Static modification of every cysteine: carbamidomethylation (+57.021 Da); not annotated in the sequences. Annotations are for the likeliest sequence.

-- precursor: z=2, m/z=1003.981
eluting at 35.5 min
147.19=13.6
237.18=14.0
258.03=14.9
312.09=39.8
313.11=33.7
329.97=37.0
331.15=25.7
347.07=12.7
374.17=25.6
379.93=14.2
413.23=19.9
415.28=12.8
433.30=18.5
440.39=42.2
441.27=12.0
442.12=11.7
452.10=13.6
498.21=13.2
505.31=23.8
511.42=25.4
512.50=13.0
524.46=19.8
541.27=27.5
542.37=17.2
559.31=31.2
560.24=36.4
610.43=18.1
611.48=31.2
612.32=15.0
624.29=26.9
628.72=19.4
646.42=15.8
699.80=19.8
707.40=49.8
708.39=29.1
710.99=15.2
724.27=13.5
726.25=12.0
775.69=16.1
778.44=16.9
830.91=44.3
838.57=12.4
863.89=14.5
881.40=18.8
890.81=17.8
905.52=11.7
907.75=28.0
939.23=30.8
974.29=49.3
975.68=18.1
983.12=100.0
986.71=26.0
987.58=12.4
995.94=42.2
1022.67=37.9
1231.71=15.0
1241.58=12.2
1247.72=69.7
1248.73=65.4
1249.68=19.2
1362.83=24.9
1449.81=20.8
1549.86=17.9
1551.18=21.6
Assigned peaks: 147.19 y(1), 312.09 b(3)-18, 329.97 b(3), 374.17 y(3), 440.39 b(4)-18, 511.42 y(4), 541.27 b(5)-18, 559.31 b(5), 610.43 y(5), 624.29 y(11)^2, 646.42 b(6), 707.40 y(6), 708.39 y(6)+i, 775.69 y(14)^2, 778.44 y(7), 907.75 y(8), 986.71 b(9), 987.58 b(9)+i, 995.94 prec-17^2, 1247.72 y(11), 1248.73 y(11)+i, 1549.86 y(14)
Putative peptide: [Carbamyl]-ANTQTSNPENEAPVHVQK (prob. 0.90)
PTMs: carbamylation on the N-terminus
Elemental formula: C82H131N27O32
Intensity explained: 42%
Bond coverage: 13 of 17
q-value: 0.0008
Protein: Small ribosomal subunit protein uS9 (rpsI, A9W606)
Residues: 13-30
Taxon: Methylorubrum extorquens
Observed mass: 2005.947 Da

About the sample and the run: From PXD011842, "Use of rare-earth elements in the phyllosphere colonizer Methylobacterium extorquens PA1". The sample under study is from Methylorubrum extorquens PA1. The sample: strain: PA1; material: bacterial cells. The proteins underwent trypsin digestion. MS2 spectra: HCD, acquired on Orbitrap Fusion. The fragment scans are low resolution (about ±0.5 m/z).